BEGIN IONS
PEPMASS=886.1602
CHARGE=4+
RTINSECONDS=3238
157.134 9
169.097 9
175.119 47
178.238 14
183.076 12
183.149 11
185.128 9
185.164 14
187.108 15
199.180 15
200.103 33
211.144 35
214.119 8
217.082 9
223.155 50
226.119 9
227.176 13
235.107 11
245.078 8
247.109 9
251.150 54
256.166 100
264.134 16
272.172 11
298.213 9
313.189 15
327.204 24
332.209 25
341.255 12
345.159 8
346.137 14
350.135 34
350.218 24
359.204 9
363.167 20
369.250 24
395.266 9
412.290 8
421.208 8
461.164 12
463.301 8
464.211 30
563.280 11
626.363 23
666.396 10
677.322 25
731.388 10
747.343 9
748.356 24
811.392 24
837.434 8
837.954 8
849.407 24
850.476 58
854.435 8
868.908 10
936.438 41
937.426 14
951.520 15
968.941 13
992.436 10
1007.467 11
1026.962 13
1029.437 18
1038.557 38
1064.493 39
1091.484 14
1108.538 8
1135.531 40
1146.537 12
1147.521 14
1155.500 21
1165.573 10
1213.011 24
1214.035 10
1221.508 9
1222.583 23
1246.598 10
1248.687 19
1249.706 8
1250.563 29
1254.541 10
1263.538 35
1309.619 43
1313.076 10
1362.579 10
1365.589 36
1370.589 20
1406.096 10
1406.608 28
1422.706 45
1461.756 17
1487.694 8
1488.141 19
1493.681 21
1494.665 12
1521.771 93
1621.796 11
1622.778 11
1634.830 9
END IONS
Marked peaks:
- 175.119: y(1)
- 464.211: y(4)
- 563.280: y(5)
- 677.322: y(6)
- 748.356: y(7)
- 849.407: y(8)
- 936.438: y(9)
- 1007.467: y(10)
- 1064.493: y(11)
- 1135.531: y(12)
- 1250.563: y(13)
- 1365.589: y(14)
- 1493.681: y(15)
- 747.343: y(15)^2
- 1621.796: y(16)
- 811.392: y(16)^2
- 868.908: y(17)^2
- 968.941: y(19)^2
- 1155.500: y(22)^2
- 1213.011: y(23)^2
- 1263.538: y(24)^2
- 1313.076: y(25)^2
- 1370.589: y(26)^2
- 1406.096: y(27)^2
- 256.166: b(3)
- 369.250: b(4)
- 1146.537: b(21)^2
- 1254.541: y(24)-18^2
- 341.255: a(4)
- 200.103: int(AGA)
- 298.213: int(ALL)
- 313.189: int(LAQ)
- 350.135: int(YAD)
- 363.167: int(AQY)
- 1406.608: y(27)^2 isotope
Proposed peptides:
- AALLAQYADVTDEEDEADKKDDAGASTANVSSDR: confident, 99%
Modifications: none
Matched intensity: 44%
Bond coverage: 24 of 33
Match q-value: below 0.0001
Observed mass: 3540.612 Da
Stretches of unproven order: A1-L3, A5-Y7, E13-D15, E16-A17, S31-D33

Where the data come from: Sample source (organism): Mus musculus. The sample: strain: C57; material: sensorimotor cortex homogenate; treatment: alpha-synuclein preformed fibrils; time: 3 months post-injection; extract: phosphopeptide enrichment (PolyMAC). The proteins had been digested by trypsin. The measurements used Orbitrap Fusion Lumos as the mass spectrometer and HCD for fragmentation.